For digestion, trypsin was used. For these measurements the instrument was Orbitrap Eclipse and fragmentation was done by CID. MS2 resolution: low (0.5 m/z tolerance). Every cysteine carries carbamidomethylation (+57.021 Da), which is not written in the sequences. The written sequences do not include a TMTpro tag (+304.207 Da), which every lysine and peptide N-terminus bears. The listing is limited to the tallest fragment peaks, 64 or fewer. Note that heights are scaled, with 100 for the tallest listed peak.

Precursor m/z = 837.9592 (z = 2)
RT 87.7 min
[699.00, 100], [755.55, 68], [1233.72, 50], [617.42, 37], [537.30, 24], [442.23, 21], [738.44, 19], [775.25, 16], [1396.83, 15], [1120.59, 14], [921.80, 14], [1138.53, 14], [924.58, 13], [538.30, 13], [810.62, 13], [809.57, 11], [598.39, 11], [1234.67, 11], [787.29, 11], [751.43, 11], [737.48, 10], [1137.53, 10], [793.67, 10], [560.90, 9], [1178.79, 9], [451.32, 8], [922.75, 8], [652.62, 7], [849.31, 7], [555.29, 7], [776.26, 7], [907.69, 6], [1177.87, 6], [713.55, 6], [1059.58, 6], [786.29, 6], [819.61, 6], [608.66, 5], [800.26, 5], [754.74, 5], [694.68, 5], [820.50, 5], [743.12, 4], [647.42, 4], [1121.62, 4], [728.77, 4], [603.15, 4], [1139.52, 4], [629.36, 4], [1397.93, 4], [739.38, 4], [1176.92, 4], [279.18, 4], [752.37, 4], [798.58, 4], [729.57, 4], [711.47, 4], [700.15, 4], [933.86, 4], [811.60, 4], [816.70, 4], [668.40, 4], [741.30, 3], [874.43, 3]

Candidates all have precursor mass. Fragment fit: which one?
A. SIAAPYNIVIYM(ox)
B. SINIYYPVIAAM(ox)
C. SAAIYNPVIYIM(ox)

Result: C, SAAIYNPVIYIM(ox).

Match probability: 99%
Labelled peaks:
279.18,y2
442.23,y3
537.30,y4-18
555.29,y4
629.36,b4-18
647.42,b4
751.43,y6
752.37,y6 isotope
810.62,b5
811.60,b5 isotope
924.58,b6
1120.59,b8
1121.62,b8 isotope
1233.72,b9
1234.67,b9 isotope
1396.83,b10
1397.93,b10 isotope